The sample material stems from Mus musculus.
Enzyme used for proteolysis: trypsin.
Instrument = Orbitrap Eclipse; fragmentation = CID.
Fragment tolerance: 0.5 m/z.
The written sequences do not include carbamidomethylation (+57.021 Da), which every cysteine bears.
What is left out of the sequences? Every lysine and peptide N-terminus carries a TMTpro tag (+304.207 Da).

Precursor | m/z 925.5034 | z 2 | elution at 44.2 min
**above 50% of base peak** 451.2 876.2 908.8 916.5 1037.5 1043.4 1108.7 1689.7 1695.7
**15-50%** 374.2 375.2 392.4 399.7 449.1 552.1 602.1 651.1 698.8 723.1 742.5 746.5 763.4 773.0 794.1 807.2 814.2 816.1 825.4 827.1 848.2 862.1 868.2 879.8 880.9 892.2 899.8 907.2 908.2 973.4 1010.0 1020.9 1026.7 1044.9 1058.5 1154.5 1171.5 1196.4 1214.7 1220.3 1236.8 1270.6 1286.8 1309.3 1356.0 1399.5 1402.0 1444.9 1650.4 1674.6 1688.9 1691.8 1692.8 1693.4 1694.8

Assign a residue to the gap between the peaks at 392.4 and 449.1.
Gap: 56.7 | Match: glycine (G) | Residue mass: 57.0

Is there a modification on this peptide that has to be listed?
No.

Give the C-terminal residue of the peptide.
K (lysine).

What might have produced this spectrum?
SGMVQTEAQYK
Probability correct: 99%

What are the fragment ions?
451.2 [y1] | 742.5 [y3] | 1043.4 [y6] | 1171.5 [y7] | 1270.6 [y8] | 392.4 [b1] | 449.1 [b2] | 807.2 [b5] | 1037.5 [b7] | 1399.5 [b10] | 552.1 [a3] | 916.5 [precursor-H2O²⁺]

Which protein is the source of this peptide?
Tyrosine-protein phosphatase non-receptor type 6 (Ptpn6, P29351), residues 496 to 506.

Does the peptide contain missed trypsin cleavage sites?
No.

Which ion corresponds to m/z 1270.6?
The identity of the m/z 1270.6 peak is y8: the last 8 residues (VQTEAQYK), charge 1+.

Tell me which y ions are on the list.
y1, y3, y6, y7 and y8.